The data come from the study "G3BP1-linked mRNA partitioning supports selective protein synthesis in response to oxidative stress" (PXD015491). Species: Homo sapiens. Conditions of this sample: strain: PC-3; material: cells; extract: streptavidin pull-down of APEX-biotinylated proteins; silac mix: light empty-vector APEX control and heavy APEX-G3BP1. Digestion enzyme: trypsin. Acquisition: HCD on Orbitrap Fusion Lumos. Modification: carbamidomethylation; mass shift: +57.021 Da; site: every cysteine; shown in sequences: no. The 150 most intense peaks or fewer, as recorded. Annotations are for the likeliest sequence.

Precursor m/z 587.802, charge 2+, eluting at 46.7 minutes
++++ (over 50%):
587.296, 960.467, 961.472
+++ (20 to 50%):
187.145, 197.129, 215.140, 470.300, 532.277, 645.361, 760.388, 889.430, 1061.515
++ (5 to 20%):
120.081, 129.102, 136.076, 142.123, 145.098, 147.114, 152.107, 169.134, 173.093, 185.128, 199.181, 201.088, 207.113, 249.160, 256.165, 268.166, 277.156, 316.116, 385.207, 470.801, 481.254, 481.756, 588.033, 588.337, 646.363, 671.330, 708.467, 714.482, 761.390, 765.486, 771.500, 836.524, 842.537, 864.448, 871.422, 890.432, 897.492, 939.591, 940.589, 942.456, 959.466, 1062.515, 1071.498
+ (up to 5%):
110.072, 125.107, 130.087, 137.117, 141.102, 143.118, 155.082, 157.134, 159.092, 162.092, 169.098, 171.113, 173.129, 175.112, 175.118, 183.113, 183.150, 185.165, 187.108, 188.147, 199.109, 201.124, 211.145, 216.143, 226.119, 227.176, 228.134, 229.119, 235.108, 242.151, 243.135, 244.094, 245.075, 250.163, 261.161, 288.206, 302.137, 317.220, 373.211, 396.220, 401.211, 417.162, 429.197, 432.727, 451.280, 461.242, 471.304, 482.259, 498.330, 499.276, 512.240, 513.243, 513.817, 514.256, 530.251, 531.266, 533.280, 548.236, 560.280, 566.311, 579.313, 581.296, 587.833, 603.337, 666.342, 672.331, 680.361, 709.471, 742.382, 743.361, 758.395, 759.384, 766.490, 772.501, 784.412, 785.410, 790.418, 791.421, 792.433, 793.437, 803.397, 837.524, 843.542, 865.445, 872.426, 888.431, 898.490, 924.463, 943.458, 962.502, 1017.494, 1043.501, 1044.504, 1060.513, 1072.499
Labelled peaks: 185.128 is y(1) +R[Label:13C(6)15N(4)] | 256.165 is y(2) +A | 385.207 is y(3) +E | 532.277 is y(4) +F | 645.361 is y(5) +L | 760.388 is y(6) +D | 889.430 is y(7) +E | 960.467 is y(8) +A | 1061.515 is y(9) +T | 531.266 is y(9)²⁺ | 215.140 is b(2) +LT | 530.251 is b(5) +AED | 742.382 is y(6)-H2O | 743.361 is y(6)-NH3 | 871.422 is y(7)-H2O | 942.456 is y(8)-H2O | 1043.501 is y(9)-H2O | 197.129 is b(2)-H2O | 268.166 is b(3)-H2O | 512.240 is b(5)-H2O | 187.145 is a(2) | 145.098 is internal TA-CO | 155.082 is internal TA-H2O | 173.093 is internal TA | 201.088 is internal AE | 201.124 is internal DL-CO | 229.119 is internal DL | 245.075 is internal ED | 261.161 is internal LF | 302.137 is internal TAE | 316.116 is internal AED | 417.162 is internal TAED | 429.197 is internal AEDL | 461.242 is internal LFEA | 120.081 is Imm-F | 188.147 is a(2) iso1 | 216.143 is b(2) iso1 | 513.243 is b(5)-H2O iso1 | 533.280 is y(4) iso1 | 646.363 is y(5) iso1 | 761.390 is y(6) iso1 | 872.426 is y(7)-H2O iso1 | 890.432 is y(7) iso1 | 943.458 is y(8)-H2O iso1 | 961.472 is y(8) iso1 | 1044.504 is y(9)-H2O iso1 | 1062.515 is y(9) iso1
Best match: LTAEDLFEAR[Label:13C(6)15N(4)]
Confidence: 0.99
PTMs: a heavy SILAC label on R10
Molecular formula: C45[13C]6H81N9[15N]4O18
Explained intensity: 55%
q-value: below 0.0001
Protein: Plectin (PLEC, Q15149)
Species: Homo sapiens